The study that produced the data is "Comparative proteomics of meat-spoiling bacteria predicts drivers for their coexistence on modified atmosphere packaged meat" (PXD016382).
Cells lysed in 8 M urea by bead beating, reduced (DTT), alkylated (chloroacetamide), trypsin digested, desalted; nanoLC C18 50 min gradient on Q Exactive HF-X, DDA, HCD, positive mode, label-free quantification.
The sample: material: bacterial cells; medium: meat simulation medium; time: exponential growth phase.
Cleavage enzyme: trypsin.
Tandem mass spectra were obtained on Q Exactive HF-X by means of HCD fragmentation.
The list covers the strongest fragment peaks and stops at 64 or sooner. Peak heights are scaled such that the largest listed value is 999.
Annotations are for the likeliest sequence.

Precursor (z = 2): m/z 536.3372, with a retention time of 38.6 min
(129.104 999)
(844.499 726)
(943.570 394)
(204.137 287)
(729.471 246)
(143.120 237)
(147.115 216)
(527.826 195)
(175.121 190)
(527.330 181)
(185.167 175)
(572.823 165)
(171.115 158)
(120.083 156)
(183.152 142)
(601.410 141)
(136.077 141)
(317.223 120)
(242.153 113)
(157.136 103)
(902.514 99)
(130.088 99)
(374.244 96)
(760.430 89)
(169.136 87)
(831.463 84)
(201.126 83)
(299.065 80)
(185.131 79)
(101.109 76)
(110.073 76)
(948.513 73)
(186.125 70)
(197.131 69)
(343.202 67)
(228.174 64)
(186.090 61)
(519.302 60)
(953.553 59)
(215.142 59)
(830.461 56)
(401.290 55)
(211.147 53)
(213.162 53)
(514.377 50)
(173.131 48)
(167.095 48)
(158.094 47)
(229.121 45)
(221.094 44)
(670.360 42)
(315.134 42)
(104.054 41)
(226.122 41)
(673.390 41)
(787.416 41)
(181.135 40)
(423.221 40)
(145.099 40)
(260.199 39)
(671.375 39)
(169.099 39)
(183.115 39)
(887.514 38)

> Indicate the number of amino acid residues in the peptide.
The peptide has 9 residues.

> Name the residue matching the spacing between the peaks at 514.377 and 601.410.
Gap of 87.033 observed, consistent with residue mass 87.032 for serine (S).

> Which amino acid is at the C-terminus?
Arginine, symbol R.

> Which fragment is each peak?
175.121,y1 +R
401.290,y3 +LL
514.377,y4 +I
601.410,y5 +S
729.471,y6 +Q
844.499,y7 +D
943.570,y8 +V
228.174,b2 +KV
343.202,b3 +D
671.375,b6 +QSI
158.094,y1-NH3
211.147,b2-NH3
101.109,a1
527.330,precursor-H2O^2+
527.826,precursor-NH3^2+

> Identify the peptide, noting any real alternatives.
{"KVDQSILLR": "99%"}